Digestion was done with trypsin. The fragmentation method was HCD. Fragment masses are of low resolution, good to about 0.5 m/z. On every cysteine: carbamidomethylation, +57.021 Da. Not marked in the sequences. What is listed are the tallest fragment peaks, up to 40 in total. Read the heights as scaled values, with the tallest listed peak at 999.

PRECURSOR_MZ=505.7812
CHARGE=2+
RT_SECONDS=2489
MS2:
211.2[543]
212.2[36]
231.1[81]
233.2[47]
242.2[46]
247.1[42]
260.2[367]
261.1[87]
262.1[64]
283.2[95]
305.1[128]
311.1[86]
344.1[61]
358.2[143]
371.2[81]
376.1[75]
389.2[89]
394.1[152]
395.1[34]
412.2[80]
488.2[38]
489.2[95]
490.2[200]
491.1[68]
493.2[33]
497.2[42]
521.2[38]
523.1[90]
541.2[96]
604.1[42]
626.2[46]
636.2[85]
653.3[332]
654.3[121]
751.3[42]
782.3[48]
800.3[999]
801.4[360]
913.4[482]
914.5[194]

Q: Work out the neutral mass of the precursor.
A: 1009.548 Da, which is the difference m/z − 1.00728 multiplied by 2.

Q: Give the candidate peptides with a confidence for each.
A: PLFYTELK [0.99]

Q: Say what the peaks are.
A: 800.3: y6; 211.2: b2; 913.4: y7; 260.2: y2; 801.4: y6 13C; 653.3: y5; 490.2: y4; 914.5: y7 13C; 358.2: b3; 654.3: y5 13C; 389.2: y3; 636.2: y5-NH3; 371.2: y3-H2O; 491.1: y4 13C; 782.3: y6-H2O; 242.2: y2-H2O; 751.3: b6; 521.2: b4; 493.2: a4

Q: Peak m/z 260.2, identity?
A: The m/z 260.2 peak is y2, meaning the last 2 residues (LK), charge 1+.

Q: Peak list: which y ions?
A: y2, y3, y4, y5, y6 and y7.